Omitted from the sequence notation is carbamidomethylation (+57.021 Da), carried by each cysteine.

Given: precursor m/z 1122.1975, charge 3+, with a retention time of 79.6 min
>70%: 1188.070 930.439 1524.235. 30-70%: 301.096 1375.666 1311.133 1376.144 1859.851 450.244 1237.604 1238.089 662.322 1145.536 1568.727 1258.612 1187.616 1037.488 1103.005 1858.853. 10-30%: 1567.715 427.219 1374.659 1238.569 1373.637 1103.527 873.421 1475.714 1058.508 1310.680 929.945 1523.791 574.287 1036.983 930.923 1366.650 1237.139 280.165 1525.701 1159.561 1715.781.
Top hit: ASCPSLEFVGLMTIGSFGHDLSQGPNPDFQR (confidence 0.90)
Modifications: only the fixed ones; Formula: C147H222N40O47S2; Calculated monoisotopic mass: 3363.5652 Da; Cleavages seen: 11 of 30; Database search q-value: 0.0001; From protein: Pyridoxal phosphate homeostasis protein (Plpbp, Q9Z2Y8); Measured neutral mass: 3363.571 Da; Order taken from the database: A1-M12, T13-I14, G15-F17, G18-H19, P25-N26, P27-D28, F29-R31
Ions assigned: 301.096 = b3-H2O; 427.219 = internal-PSLE; 450.244 = y3; 574.287 = internal-PSLEF; 662.322 = y5; 873.421 = y7; 930.439 = y8; 1036.983 = y19²⁺; 1037.488 = y19²⁺+i; 1058.508 = y9; 1145.536 = y10; 1258.612 = y11; 1366.650 = y25-NH3²⁺; 1373.637 = y12; 1567.715 = y14; 1568.727 = y14+i; 1858.853 = y17; 1859.851 = y17+i

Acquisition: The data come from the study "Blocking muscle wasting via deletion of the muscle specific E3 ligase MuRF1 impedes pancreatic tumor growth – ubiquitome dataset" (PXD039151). Source organism: Mus musculus. Recorded for this sample: material: tibialis anterior muscle (pooled); extract: diGly (K-ε-GG) ubiquitin remnant peptide enrichment. Protein cleavage by trypsin. Fragment spectra were generated by HCD and measured on Orbitrap Fusion Lumos.